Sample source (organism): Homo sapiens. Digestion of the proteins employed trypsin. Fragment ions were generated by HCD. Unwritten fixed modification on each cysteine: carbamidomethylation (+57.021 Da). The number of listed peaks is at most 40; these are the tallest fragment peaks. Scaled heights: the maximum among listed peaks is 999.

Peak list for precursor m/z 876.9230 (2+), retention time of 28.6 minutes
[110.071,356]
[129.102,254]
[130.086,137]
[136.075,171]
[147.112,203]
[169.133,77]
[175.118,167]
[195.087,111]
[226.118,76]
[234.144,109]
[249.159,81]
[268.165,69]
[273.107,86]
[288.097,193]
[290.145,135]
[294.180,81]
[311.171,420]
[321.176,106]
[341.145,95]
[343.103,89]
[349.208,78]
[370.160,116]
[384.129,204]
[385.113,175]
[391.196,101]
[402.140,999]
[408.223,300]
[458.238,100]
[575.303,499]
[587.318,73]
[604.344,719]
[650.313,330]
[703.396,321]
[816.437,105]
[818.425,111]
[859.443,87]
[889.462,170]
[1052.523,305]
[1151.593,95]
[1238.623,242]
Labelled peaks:
y1+ +K 147.112
y3+ +TT 349.208
y5+ +PE 575.303
y6+ +K 703.396
y7+ +D 818.425
y8+ +A 889.462
y9+ +Y 1052.523
y10+ +V 1151.593
y11+ +S 1238.623
b3+ +(carb)-N(deam)WG 402.140
y1-H2O+ 129.102
y1-NH3+ 130.086
b3-H2O+ 384.129
b3-NH3+ 385.113
immonium Y 136.075
Peptide matches:
1. (carb)-N(deam)WGLSVYADKPETTK [high, 99%]
Monoisotopic mass: 1751.8366 Da
Precursor mass error: -3.0 ppm
Share of listed intensity explained: 49%
Source protein: Alpha-1-acid glycoprotein 1 (ORM1, P02763)